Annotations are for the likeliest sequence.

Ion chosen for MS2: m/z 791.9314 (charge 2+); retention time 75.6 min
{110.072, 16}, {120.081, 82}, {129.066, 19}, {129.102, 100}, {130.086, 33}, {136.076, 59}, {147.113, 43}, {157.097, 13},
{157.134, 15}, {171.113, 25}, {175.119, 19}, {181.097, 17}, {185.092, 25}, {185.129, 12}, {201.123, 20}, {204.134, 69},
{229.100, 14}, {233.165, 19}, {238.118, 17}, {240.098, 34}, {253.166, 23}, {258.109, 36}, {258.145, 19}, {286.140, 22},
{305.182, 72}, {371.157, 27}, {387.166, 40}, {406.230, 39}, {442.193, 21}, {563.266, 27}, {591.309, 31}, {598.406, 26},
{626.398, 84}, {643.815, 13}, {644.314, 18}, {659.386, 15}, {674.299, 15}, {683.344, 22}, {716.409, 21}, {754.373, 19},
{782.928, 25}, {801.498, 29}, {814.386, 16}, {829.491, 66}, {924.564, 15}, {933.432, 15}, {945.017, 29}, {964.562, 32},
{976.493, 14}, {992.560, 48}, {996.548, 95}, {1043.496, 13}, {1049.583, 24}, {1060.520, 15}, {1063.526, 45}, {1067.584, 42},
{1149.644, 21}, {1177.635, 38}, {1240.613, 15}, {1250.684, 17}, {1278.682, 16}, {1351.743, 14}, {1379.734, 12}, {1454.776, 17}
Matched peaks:
y1+	147.11
y2+	204.13
y3+	305.18
y4+	406.23
y6+	591.31
y7+	754.37
b5+	659.39
b6+	716.41
b7+	829.49
b8+	992.56
b9+	1049.58
b10+	1177.64
b11+	1278.68
b12+	1379.73
y1-H2O+	129.10
y1-NH3+	130.09
b2-NH3+	253.17
a7+	801.50
a8+	964.56
a10+	1149.64
a11+	1250.68
a12+	1351.74
prec-H2O++	782.93
imm. F	120.08
imm. Y	136.08
Top hit: LRELFGLYGQTTGK (prob. 99%)
Elemental formula: C72H115N19O21 | Theoretical neutral mass: 1581.8515 Da | Matched intensity: 50% | Precursor neutral mass: 1581.848 Da | Residues the ladder does not order: L1-F5
Likely co-fragmented peptide: RVVISAPSADAPM(ox)FVMGVNHEK (3+, m/z 791.07): b6+ 626.40, y6+ 683.34, y7+ 814.39, b10+ 996.55, y9+ 1060.52, b11+ 1067.58

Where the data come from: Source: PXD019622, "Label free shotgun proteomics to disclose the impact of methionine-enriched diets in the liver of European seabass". Material from Dicentrarchus labrax was analysed. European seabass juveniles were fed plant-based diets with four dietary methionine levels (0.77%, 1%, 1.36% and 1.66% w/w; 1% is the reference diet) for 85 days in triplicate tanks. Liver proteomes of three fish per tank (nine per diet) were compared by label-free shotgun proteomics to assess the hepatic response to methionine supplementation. Sample details: material: liver; time: 85 days of feeding. The peptides come from proteins digested with trypsin. Instrument = Q Exactive.